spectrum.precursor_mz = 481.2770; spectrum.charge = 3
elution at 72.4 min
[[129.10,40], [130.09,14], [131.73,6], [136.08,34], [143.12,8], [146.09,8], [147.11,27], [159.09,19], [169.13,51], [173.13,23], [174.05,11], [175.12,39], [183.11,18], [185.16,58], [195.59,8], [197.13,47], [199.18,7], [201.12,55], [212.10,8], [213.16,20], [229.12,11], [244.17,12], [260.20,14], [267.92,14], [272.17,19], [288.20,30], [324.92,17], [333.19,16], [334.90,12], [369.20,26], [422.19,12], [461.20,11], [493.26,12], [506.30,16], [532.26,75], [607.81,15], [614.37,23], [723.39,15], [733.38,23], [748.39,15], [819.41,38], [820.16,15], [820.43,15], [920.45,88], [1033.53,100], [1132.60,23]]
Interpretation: IVPVLTSSIYGHR
Confidence in the match: 99%
Competing matches: n/a
Molecular formula: C66H108N18O18
Bonds covered: 8 of 12
Protein match: Uncharacterized protein (g.6961, A0A1B6GQ76)
Residues: 91-103
Peaks accounted for: 136.08 (imm(Y)) | 169.13 (internal VP-CO) | 173.13 (internal SI-CO) | 175.12 (y1) | 183.11 (internal SI-H2O) | 185.16 (a2) | 197.13 (internal VP) | 201.12 (internal SI) | 213.16 (b2) | 369.20 (y3) | 532.26 (y4) | 819.41 (y7) | 920.45 (y8) | 1033.53 (y9) | 1132.60 (y10)

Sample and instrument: Conditions of this sample: organism: Cuerna striata; material: spermatostyles (pooled from several males); extract: SDS-PAGE gel slice, in-gel tryptic digest; fraction: gel slice 3. The digestion used trypsin. Spectrometer: Orbitrap Fusion Lumos.